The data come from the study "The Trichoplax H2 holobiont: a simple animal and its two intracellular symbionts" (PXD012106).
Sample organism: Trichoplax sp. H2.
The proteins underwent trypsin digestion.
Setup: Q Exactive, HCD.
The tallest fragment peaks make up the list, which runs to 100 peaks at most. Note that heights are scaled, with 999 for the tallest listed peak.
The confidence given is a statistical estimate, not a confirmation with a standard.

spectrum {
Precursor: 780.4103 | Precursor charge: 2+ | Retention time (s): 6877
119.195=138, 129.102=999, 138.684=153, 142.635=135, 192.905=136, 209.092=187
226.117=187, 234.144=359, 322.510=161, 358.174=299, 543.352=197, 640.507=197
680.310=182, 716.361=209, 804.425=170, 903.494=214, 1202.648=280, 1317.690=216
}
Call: NKDGEIVC[Carbamidomethyl]TPIVSK
Confidence in the match: good, 90%
Runners-up: -
Mods: carbamidomethylation on C8 | Calculated mass: 1558.8025 Da | Error: +2.3 ppm | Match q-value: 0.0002 | Protein: protein-synthesizing GTPase (TRIADDRAFT_37737, B3RYA1)
Ions assigned: y1-H2O at 129.102, y2 at 234.144, b3 at 358.174, y11 at 1202.648, y12 at 1317.690, y8 at 903.494, y5 at 543.352, b2-NH3 at 226.117, y7 at 804.425